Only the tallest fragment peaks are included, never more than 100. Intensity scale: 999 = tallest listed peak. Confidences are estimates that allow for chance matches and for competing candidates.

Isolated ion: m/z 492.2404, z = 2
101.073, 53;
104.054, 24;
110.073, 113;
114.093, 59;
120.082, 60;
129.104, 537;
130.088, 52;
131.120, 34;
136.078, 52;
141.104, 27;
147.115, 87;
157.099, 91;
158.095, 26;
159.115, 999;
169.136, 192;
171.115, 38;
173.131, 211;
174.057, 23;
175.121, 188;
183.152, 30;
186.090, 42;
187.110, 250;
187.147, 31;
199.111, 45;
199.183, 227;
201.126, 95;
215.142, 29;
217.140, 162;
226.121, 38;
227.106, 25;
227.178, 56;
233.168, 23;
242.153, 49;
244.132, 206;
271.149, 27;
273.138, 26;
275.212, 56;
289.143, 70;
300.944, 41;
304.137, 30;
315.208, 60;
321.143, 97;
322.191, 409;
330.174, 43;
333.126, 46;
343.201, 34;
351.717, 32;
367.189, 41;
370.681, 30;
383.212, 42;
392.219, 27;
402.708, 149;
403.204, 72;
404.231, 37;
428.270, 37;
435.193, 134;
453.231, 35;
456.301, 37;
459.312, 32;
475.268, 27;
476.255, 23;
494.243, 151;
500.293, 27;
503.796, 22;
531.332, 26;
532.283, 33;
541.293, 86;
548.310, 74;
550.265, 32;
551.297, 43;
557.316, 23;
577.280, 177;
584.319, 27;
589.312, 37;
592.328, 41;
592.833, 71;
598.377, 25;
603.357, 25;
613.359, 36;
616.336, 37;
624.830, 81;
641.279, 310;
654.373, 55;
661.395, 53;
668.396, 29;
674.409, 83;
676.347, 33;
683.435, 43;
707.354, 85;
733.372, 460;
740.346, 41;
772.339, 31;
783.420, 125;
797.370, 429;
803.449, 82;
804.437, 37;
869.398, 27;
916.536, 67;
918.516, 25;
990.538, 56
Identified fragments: immonium M = 104.054, immonium F = 120.082, y1-NH3 = 158.095, a2 = 159.115, y1 = 175.121, b2 = 187.110, b3-H2O = 226.121, b3 = 244.132, y5-CH4SO++ = 289.143, int. GVM[Oxidation] = 304.137, a4 = 315.208, y5++ = 321.143, y2 = 322.191, b4 = 343.201, y6++ = 370.681, int. VGVM[Oxidation] = 403.204, y4 = 494.243, y5-CH4SO = 577.280, y5 = 641.279, y6-CH4SO = 676.347, y7-CH4SO = 733.372, y6 = 740.346, y7 = 797.370
Sequence: SVGVM[Oxidation]GDFR - 99%
PTMs: oxidation on M5 | Elemental formula: C41H66N12O14S | Explained intensity: 47% | Bonds covered: 6 of 8 | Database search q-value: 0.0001

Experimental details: Experimental condition: material: bacterial cells; medium: meat simulation medium; time: exponential growth phase. The protease here was trypsin. MS2 spectra: HCD, acquired on Q Exactive HF-X.